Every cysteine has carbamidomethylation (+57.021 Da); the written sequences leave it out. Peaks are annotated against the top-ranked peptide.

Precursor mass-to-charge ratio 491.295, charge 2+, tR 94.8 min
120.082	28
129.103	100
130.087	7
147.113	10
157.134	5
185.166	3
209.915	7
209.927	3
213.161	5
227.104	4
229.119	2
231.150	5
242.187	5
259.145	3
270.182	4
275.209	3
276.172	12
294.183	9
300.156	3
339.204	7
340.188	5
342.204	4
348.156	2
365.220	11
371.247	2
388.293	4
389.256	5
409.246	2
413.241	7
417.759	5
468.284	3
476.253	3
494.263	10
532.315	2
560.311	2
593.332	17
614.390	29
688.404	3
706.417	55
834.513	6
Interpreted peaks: y1 at 147.113; y2 at 294.183; y3 at 365.220; y4 at 494.263; y5 at 593.332; y6 at 706.417; y7 at 834.513; y7++ at 417.759; b2 at 276.172; b3 at 389.256; b6 at 688.404; y1-H2O at 129.103; y1-NH3 at 130.087; y4-H2O at 476.253; y7-NH3++ at 409.246; b2-NH3 at 259.145; b3-H2O at 371.247; int(LV-CO) at 185.166; int(LV) at 213.161; int(VE) at 229.119; int(KL) at 242.187; int(VEA) at 300.156; int(LVE) at 342.204; int(EAF) at 348.156; int(LVEA) at 413.241; immonium F at 120.082
Sequence: FKLVEAFK, almost certain
PTMs: none
Theoretical neutral mass: 980.5695 Da
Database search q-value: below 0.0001
Taxon: Drosophila melanogaster
Observed mass: 980.575 Da

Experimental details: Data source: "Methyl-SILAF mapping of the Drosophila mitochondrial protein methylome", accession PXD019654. Derived from Drosophila melanogaster. Proteolytic enzyme: trypsin. Fragmentation was done with HCD.